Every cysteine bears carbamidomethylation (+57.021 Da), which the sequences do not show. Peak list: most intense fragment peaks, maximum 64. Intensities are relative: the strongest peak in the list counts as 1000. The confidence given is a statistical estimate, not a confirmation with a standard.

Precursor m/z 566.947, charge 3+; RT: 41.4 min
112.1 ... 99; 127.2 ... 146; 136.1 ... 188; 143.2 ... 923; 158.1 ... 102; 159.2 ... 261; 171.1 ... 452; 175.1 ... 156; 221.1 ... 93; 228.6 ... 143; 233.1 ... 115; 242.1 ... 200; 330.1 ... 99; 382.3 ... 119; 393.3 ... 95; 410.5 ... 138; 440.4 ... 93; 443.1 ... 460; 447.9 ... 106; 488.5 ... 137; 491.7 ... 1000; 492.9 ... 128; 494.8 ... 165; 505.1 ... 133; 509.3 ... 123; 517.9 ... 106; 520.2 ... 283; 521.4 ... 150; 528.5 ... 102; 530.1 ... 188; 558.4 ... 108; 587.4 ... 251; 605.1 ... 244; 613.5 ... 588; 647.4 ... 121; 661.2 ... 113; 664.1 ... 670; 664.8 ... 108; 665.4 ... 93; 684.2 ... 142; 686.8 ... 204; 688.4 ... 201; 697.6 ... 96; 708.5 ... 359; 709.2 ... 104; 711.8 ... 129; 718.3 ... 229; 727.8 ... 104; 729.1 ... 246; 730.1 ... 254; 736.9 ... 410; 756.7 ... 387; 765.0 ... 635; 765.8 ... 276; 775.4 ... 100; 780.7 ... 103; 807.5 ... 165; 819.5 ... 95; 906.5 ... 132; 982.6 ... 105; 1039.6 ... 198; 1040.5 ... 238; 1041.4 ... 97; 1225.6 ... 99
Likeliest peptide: AVAMTWGYTATKNER 99%
Calculated monoisotopic mass: 1697.8195 Da
Explained intensity: 50%
Cleavages seen: 10 of 14
Labelled peaks: y8^2 or b9^2 at 491.7, a2 at 143.2, y11^2 at 664.1, y13^2 at 765.0, y10^2 at 613.5, y11^3 at 443.1, b2 at 171.1, y9^2 at 520.2, imm. W at 159.2, y6 at 718.3, b3 at 242.1, y9 at 1039.6, imm. Y at 136.1, y1 at 175.1, y7^2 at 410.5, y5 at 647.4, b10-H2O^2 at 517.9, y8 at 982.6, y1-NH3 at 158.1, y10 at 1225.6, y7 at 819.5

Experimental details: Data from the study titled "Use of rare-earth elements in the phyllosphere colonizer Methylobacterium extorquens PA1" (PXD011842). The sample under study is from Methylorubrum extorquens PA1. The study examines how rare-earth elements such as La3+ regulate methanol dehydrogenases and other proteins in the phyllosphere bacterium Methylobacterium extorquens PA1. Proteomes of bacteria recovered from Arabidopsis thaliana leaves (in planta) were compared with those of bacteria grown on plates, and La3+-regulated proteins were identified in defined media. The sample: strain: PA1; material: bacterial cells. For digestion, trypsin was used. Spectra were recorded on Orbitrap Fusion using HCD fragmentation. Expect fragment mass errors of up to 0.5 m/z.